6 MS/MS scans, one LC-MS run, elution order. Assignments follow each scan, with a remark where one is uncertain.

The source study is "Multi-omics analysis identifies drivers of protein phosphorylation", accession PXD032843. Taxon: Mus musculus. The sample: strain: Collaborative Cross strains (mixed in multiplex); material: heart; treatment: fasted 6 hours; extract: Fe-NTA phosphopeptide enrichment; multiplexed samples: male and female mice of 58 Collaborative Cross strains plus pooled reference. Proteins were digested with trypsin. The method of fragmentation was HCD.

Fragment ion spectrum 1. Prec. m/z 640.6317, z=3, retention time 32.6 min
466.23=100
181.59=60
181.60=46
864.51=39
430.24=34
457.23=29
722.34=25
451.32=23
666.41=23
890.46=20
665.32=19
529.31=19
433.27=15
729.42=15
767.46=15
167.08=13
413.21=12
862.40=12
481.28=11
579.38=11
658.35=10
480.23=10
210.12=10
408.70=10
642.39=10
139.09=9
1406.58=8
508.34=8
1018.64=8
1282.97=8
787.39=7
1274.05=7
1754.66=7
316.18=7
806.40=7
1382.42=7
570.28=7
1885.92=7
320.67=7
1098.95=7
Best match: [TMTpro]-QS[Phospho]SSEQC[Carbamidomethyl]SIVPSAR
Reliability: outside chance, 35%
Runners-up: [TMTpro]-QSS[Phospho]SEQC[Carbamidomethyl]SIVPSAR (outside chance, 30%); [TMTpro]-QSSS[Phospho]EQC[Carbamidomethyl]SIVPSAR (outside chance, 25%)
The fragments leave the site open.
Neutral mass: 1918.873 Da
Matched peaks (best match):
  430.24 y4+
  529.31 y5+
  642.39 y6+
  729.42 y7+
  433.27 b1+
  413.21 y4-NH3+

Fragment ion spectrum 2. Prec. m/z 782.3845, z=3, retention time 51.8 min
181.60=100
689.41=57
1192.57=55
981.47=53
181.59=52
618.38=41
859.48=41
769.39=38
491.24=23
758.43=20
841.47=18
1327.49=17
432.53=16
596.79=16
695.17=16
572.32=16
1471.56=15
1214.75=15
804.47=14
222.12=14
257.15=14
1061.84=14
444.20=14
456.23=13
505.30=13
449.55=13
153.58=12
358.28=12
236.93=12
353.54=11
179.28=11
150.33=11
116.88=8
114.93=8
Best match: [TMTpro]-AELAST[Phospho]PVPNPDHQESLR
Reliability: uncertain, 55%
Runners-up: [TMTpro]-AELAS[Phospho]TPVPNPDHQESLR (outside chance, 35%)
The fragments leave the site open.
Neutral mass: 2344.132 Da
Matched peaks (best match):
  769.39 y6+
  981.47 y8+
  491.24 y8++
  1192.57 y10+
  596.79 y10++
  505.30 b2+
  618.38 b3+
  689.41 b4+
  758.43 b5-H2O+
  859.48 b6-H3PO4+

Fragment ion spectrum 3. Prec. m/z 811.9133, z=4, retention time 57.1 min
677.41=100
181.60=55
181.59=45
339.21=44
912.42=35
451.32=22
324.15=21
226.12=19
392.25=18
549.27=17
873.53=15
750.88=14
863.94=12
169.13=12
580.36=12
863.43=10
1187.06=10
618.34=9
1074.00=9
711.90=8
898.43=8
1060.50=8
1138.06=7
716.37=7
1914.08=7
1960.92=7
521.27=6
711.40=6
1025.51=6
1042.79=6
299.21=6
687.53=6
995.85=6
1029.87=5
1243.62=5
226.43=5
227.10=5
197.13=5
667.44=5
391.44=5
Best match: [TMTpro]-SPEPSAVTSRDS[Phospho]PQPPEPQPVPEK[TMTpro]
Reliability: favoured, 70%
Runners-up: [TMTpro]-SPEPS[Phospho]AVTSRDSPQPPEPQPVPEK[TMTpro] (outside chance, 15%); other (outside chance, 15%)
The fragments leave the site open.
Neutral mass: 3243.624 Da
Matched peaks (best match):
  451.32 y1+
  580.36 y2+
  677.41 y3+
  339.21 y3++
  873.53 y5+
  711.40 y10++
  392.25 b1+
  618.34 b3+
  716.37 b11++
  912.42 b14++
  1074.00 b17++
  750.88 b12-H3PO4++
  863.43 b14-H3PO4++
  169.13 int. PV-CO
  197.13 int. PV
  226.12 int. PQ
  227.10 int. PE
  324.15 int. PEP
  549.27 int. PQPPE
  711.90 y10++ isotope
  863.94 b14-H3PO4++ isotope

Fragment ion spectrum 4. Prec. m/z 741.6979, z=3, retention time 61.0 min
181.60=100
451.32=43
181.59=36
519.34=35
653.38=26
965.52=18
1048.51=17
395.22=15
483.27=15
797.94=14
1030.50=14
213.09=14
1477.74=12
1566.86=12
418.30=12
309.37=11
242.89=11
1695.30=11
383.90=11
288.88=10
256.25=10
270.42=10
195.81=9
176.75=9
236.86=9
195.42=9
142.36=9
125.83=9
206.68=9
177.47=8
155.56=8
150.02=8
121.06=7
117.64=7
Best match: [TMTpro]-LTSS[Phospho]C[Carbamidomethyl]PDLPSQSDK[TMTpro]
Reliability: uncertain, 55%
Runners-up: [TMTpro]-LTS[Phospho]SC[Carbamidomethyl]PDLPSQSDK[TMTpro] (outside chance, 35%)
The fragments leave the site open.
Neutral mass: 2222.072 Da
Matched peaks (best match):
  451.32 y1+
  653.38 y3+
  965.52 y6+
  483.27 y6++
  418.30 b1+
  519.34 b2+

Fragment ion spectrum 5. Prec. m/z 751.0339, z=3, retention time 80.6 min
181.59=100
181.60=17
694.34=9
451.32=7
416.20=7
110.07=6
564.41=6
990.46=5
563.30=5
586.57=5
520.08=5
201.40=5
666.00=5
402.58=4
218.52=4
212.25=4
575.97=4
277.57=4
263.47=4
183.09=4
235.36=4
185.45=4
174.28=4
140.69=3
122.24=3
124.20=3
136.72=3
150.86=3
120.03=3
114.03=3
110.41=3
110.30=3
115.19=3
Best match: [TMTpro]-EEMHLEDS[Phospho]ANFIK[TMTpro]
Reliability: probable, 90%
Runners-up: n/a
Modifications: a TMTpro tag on the N-terminus, phosphorylation on S8 and a TMTpro tag on K13 | Calculated mass: 2250.0889 Da | Explained intensity: 16% | Backbone bonds with an ion: 5 of 12 | Neutral mass: 2250.080 Da | Order not fixed by the main ion series: E1-E2, L5-F11
Matched peaks:
  451.32 y1+
  564.41 y2+
  563.30 b2+
  694.34 b3+
  416.20 b4++
  110.07 immonium H

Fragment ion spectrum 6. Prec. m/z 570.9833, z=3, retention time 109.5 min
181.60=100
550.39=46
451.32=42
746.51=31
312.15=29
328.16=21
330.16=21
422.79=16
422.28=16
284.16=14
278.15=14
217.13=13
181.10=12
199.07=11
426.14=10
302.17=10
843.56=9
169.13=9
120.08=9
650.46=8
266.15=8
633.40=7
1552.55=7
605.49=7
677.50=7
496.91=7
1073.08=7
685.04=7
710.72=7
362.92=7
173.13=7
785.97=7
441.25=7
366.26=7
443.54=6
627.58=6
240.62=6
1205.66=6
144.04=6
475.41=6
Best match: [Acetyl]-SSILPFT[Phospho]PPVVK[TMTpro]
Reliability: probable, 85%
Runners-up: other (outside chance, 15%)
Modifications: acetylation on the N-terminus, phosphorylation on T7 and a TMTpro tag on K12 | Calculated mass: 1709.9330 Da | Explained intensity: 43% | Backbone bonds with an ion: 5 of 11 | Neutral mass: 1709.928 Da | Order not fixed by the main ion series: S1-I3, L4-T7, P9-V10
Matched peaks:
  451.32 y1+
  550.39 y2+
  746.51 y4+
  843.56 y5+
  422.28 y5++
  330.16 b3+
  199.07 b2-H2O+
  312.15 b3-H2O+
  302.17 a3+
  426.14 int. PFT[Phospho]
  120.08 immonium F
  422.79 y5++ isotope